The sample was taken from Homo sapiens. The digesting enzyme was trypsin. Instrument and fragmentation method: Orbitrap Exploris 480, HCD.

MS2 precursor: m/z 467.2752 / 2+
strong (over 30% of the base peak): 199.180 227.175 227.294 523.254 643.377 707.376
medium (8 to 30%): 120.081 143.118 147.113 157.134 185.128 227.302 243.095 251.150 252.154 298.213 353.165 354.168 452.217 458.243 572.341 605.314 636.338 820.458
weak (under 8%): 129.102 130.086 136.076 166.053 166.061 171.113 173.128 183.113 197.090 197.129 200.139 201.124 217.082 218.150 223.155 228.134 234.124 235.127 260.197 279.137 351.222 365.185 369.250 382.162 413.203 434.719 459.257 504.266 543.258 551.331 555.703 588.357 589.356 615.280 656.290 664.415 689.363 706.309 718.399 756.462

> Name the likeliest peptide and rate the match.
* LLALASM[Oxidation]AK (prob. 99%)

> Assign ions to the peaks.
147.113 is y1 | 218.150 is y2 | 365.185 is y3 | 452.217 is y4 | 523.254 is y5 | 636.338 is y6 | 707.376 is y7 | 820.458 is y8 | 227.175 is b2 | 298.213 is b3 | 129.102 is y1-H2O | 130.086 is y1-NH3 | 200.139 is y2-H2O | 201.124 is y2-NH3 | 459.257 is y5-CH4SO | 572.341 is y6-CH4SO | 643.377 is y7-CH4SO | 689.363 is y7-H2O | 756.462 is y8-CH4SO | 199.180 is a2 | 157.134 is internal LA-CO | 185.128 is internal LA | 369.250 is internal LALA

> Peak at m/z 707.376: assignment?
The ion at m/z 707.376 is y7, corresponding to the last 7 residues (ALASMAK), charge 1+.

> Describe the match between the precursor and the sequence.
Theory gives m/z 467.2755; the error is then -0.7 ppm.

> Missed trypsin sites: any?
No missed sites.

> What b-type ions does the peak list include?
b2 and b3.